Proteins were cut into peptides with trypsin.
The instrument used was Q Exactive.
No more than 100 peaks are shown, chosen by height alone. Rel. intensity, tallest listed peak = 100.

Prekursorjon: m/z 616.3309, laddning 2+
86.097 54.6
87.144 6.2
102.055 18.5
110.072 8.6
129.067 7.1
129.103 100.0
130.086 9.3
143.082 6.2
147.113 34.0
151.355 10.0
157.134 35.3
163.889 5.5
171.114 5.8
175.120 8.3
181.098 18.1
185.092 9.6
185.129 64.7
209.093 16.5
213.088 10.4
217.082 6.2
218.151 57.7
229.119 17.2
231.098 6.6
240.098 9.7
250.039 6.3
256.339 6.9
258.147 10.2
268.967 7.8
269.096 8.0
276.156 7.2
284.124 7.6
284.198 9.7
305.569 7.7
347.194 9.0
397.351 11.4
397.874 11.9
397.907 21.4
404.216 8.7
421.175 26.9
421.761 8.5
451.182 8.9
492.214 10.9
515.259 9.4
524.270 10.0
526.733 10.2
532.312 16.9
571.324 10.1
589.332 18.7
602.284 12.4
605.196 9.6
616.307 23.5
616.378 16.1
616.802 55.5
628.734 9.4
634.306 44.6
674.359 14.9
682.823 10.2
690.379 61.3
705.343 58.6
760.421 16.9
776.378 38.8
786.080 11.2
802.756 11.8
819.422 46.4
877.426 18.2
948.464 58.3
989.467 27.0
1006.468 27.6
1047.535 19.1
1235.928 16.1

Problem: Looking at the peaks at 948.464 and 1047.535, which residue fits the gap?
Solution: Spacing 99.071 -> valine (V), residue mass 99.068.

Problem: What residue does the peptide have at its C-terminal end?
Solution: Lysine, written K.

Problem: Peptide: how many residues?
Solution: Peptide length = 12 residues.

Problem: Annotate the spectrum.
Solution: 147.113 [y1], 218.151 [y2], 404.216 [y4], 532.312 [y5], 589.332 [y6], 690.379 [y7], 819.422 [y8], 948.464 [y9], 1047.535 [y10], 524.270 [y10++], 185.129 [b2], 284.198 [b3], 129.103 [y1-H2O], 130.086 [y1-NH3], 571.324 [y6-H2O], 157.134 [a2], 171.114 [internal AV], 213.088 [internal ET-H2O], 229.119 [internal VE], 231.098 [internal ET], 86.097 [imm(L/I)], 102.055 [imm(E)]

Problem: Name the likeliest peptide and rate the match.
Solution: LAVEETGKADAK (99%)

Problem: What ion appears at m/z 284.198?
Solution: m/z 284.198 is assigned as b3, that is, the first 3 residues (LAV), charge 1+.

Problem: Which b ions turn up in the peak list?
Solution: b2 and b3.